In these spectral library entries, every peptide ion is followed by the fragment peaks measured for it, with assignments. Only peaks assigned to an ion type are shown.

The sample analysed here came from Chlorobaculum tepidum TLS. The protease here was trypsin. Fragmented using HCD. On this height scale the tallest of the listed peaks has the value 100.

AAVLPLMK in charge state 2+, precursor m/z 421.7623
[183.15:20] int(LP-CO),
[185.16:17] int(VL-CO),
[211.14:54] int(LP),
[213.16:8] int(VL),
[242.15:17] b3,
[244.65:8] y4++,
[260.14:8] y2-H2O,
[278.15:48] y2,
[310.21:8] int(VLP),
[324.23:5] int(LPL),
[342.18:13] int(PLM),
[391.24:7] y3,
[455.27:5] int(LPLM),
[488.29:100] y4,
[601.37:24] y5,
[700.44:16] y6
Conf.: very strong, 99%